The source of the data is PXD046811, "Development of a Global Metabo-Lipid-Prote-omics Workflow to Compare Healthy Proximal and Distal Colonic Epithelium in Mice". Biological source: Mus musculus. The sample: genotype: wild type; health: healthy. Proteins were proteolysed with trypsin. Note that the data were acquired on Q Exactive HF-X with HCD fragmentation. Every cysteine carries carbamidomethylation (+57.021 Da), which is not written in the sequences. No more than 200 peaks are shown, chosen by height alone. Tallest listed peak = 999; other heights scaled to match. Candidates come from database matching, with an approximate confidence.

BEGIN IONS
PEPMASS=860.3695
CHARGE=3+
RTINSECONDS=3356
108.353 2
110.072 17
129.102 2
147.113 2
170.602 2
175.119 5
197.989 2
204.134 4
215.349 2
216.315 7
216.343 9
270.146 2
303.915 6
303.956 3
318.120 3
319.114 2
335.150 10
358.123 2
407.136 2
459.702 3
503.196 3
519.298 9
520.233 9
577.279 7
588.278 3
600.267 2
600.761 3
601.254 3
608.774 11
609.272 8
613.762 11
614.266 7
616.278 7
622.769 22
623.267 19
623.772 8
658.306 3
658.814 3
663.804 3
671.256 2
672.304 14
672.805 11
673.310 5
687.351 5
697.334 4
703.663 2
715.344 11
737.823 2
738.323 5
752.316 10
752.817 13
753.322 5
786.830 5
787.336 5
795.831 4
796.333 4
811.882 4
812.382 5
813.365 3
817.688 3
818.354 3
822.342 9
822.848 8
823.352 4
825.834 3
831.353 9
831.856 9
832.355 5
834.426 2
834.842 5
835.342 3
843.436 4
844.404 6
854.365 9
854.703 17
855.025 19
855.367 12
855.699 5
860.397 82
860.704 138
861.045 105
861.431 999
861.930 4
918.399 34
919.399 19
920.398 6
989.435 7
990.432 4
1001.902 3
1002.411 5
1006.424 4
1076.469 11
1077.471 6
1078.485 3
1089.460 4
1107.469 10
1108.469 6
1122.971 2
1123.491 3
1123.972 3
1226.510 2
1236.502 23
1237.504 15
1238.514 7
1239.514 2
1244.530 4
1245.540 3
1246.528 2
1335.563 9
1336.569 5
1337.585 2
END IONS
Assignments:
m/z 175.119: y1
m/z 335.150: y2
m/z 577.279: y4
m/z 918.399: y7
m/z 459.702: y7^2+
m/z 989.435: y8
m/z 1076.469: y9
m/z 1236.502: y10
m/z 1335.563: y11
m/z 1006.424: b9
m/z 1107.469: b10
m/z 1244.530: b11
m/z 622.769: b11^2+
m/z 672.304: b12^2+
m/z 752.316: b13^2+
m/z 795.831: b14^2+
m/z 831.353: b15^2+
m/z 1001.902: b18^2+
m/z 1122.971: b20^2+
m/z 318.120: y2-NH3
m/z 1089.460: b10-H2O
m/z 1226.510: b11-H2O
m/z 613.762: b11-H2O^2+
m/z 786.830: b14-H2O^2+
m/z 822.342: b15-H2O^2+
m/z 854.365: precursor-H2O^3+
m/z 854.703: precursor-NH3^3+
m/z 110.072: immonium H
m/z 614.266: b11-H2O^2+ iso1
m/z 623.267: b11^2+ iso1
m/z 623.772: b11^2+ iso2
m/z 672.805: b12^2+ iso1
m/z 673.310: b12^2+ iso2
m/z 752.817: b13^2+ iso1
m/z 753.322: b13^2+ iso2
m/z 787.336: b14-H2O^2+ iso1
m/z 796.333: b14^2+ iso1
m/z 822.848: b15-H2O^2+ iso1
m/z 823.352: b15-H2O^2+ iso2
m/z 831.856: b15^2+ iso1
m/z 832.355: b15^2+ iso2
m/z 919.399: y7 iso1
m/z 920.398: y7 iso2
m/z 990.432: y8 iso1
m/z 1002.411: b18^2+ iso1
m/z 1077.471: y9 iso1
m/z 1108.469: b10 iso1
m/z 1237.504: y10 iso1
m/z 1238.514: y10 iso2
m/z 1239.514: y10 iso3
m/z 1245.540: b11 iso1
m/z 1336.569: y11 iso1
Interpretation: ENGGDRETFTHVCSAPEDIECR
ID confidence: 90%
Molecular formula: C103H159N33O41S2; Calculated mass: 2578.0813 Da; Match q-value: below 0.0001; Organism: Mus musculus; Residues whose order the peaks leave open: E1-F9, P16-D18, I19-E20